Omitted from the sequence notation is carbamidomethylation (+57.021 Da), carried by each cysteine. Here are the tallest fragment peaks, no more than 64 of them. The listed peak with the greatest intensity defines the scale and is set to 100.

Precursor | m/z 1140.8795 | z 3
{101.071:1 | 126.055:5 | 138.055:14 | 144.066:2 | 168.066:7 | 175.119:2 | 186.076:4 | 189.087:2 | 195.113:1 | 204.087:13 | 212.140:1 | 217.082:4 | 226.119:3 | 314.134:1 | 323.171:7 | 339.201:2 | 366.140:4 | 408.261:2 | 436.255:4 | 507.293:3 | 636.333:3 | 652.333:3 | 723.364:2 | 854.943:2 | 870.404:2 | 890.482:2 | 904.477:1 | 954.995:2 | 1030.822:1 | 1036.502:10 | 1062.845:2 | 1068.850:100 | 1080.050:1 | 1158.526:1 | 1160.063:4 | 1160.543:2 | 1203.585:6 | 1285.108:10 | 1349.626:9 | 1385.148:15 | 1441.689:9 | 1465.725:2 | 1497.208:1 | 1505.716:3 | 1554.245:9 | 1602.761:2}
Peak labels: 175.119 = y1, 890.482 = y7, 1465.725 = y12, 854.943 = y14++, 904.477 = y15++, 954.995 = y16++, 1080.050 = y18++, 1160.063 = y19++, 1203.585 = y20++, 1285.108 = y21++, 1349.626 = y22++, 1385.148 = y23++, 1441.689 = y24++, 1505.716 = y25++, 1554.245 = y26++, 1036.502 = y26+++, 1602.761 = y27++, 1068.850 = y27+++, 217.082 = b2, 314.134 = b3, 652.333 = b6, 723.364 = b7, 1497.208 = y25-NH3++, 189.087 = a2, 323.171 = internal-PPQ, 339.201 = internal-PQL, 436.255 = internal-PPQL, 507.293 = internal-PPQLA, 636.333 = internal-PPQLAE, 101.071 = immonium Q
Sequence: SEPPQLAEYSCSYTVSRPVYSELAFQQQR (0.99)
Mods: only the fixed ones; Monoisotopic mass: 3419.6092 Da; Error: +2.2 ppm; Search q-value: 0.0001; Protein's organism: Mus musculus; Precursor neutral mass: 3419.617 Da

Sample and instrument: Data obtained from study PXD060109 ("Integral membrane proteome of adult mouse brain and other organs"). Material from Mus musculus was analysed. Sample conditions: genotype: wild type; material: kidney; extract: integral membrane fraction (carbonate-extracted); time: adult. The sample was digested using trypsin.